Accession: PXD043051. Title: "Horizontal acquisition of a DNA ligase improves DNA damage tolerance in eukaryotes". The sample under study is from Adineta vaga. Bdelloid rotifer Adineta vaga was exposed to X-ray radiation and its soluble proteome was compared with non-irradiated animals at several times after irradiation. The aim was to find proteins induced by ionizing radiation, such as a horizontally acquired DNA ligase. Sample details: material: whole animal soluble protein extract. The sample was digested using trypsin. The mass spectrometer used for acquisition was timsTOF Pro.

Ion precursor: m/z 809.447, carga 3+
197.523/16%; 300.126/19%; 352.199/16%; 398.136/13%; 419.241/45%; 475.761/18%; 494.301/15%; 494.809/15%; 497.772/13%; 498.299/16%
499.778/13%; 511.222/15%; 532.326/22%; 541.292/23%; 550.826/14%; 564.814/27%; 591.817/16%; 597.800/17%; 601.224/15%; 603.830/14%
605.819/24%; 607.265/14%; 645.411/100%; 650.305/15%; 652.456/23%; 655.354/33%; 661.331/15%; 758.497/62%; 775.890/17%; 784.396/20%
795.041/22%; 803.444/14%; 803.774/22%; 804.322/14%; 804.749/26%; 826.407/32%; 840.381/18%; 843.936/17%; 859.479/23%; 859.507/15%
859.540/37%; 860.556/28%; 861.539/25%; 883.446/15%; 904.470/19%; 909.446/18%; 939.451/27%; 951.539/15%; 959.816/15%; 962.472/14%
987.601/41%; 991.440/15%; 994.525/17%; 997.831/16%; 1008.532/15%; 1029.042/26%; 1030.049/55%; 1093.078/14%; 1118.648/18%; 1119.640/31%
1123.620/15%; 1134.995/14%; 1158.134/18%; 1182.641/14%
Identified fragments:
y3 419.241
y4 532.326
y5 645.411
y6 758.497
y7 859.540
y8 987.601
y8(2+) 494.301
y9 1118.648
y20(2+) 1029.042
y21(2+) 1093.078
b10 994.525
b10(2+) 497.772
b11(2+) 541.292
b16(2+) 784.396
y9-18(2+) 550.826
b16-17(2+) 775.890
b17-17(2+) 826.407
parent-18(3+) 803.444
parent-17(3+) 803.774
Peptide call: IQKPPQGSGTSGAVMQTLLILMR 99%
Modified residues: none
Formula: C105H184N30O31S2
Intensity explained: 39%
Bonds covered: 11 of 22
Neutral mass: 2425.319 Da
Order not shown by the fragments: I1-Q2, P4-T10, G12-V14, L21-R23